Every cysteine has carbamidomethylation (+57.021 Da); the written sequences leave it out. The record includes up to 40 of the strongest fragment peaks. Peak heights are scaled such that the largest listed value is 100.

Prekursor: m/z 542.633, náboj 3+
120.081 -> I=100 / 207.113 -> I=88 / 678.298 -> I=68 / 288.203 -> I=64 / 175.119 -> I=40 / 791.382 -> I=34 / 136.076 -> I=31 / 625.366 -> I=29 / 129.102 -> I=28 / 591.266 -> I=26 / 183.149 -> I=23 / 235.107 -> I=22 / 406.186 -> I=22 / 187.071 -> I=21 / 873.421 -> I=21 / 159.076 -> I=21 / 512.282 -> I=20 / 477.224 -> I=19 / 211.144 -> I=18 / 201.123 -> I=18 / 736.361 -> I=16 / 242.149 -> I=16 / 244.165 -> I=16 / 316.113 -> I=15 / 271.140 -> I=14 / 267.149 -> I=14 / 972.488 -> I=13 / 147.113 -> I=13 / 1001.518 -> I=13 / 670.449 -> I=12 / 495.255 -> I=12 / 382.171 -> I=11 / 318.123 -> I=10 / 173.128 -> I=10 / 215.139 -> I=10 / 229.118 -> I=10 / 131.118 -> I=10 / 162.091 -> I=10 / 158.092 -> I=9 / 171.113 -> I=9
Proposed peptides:
- LQQAALPLLSNAACR	very high
Mods: only the fixed ones; Chemical formula: C69H120N22O21S; Calculated mass: 1624.8719 Da; Matched intensity: 35%; Precursor neutral mass: 1624.877 Da
Annotation:
120.081 -> I=100 [unassigned] / 207.113 -> I=88 [unassigned] / 678.298 -> I=68 [y6] / 288.203 -> I=64 [unassigned] / 175.119 -> I=40 [y1] / 791.382 -> I=34 [y7] / 136.076 -> I=31 [unassigned] / 625.366 -> I=29 [b6] / 129.102 -> I=28 [unassigned] / 591.266 -> I=26 [y5] / 183.149 -> I=23 [unassigned] / 235.107 -> I=22 [unassigned] / 406.186 -> I=22 [y3] / 187.071 -> I=21 [unassigned] / 873.421 -> I=21 [unassigned] / 159.076 -> I=21 [unassigned] / 512.282 -> I=20 [b5] / 477.224 -> I=19 [y4] / 211.144 -> I=18 [unassigned] / 201.123 -> I=18 [unassigned] / 736.361 -> I=16 [unassigned] / 242.149 -> I=16 [b2] / 244.165 -> I=16 [unassigned] / 316.113 -> I=15 [unassigned] / 271.140 -> I=14 [internal-QAA] / 267.149 -> I=14 [unassigned] / 972.488 -> I=13 [unassigned] / 147.113 -> I=13 [unassigned] / 1001.518 -> I=13 [y9] / 670.449 -> I=12 [unassigned] / 495.255 -> I=12 [b5-NH3] / 382.171 -> I=11 [unassigned] / 318.123 -> I=10 [y2-NH3] / 173.128 -> I=10 [unassigned] / 215.139 -> I=10 [unassigned] / 229.118 -> I=10 [unassigned] / 131.118 -> I=10 [unassigned] / 162.091 -> I=10 [unassigned] / 158.092 -> I=9 [y1-NH3] / 171.113 -> I=9 [unassigned]

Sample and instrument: Digested with trypsin. For these measurements the instrument was Q Exactive and fragmentation was done by HCD.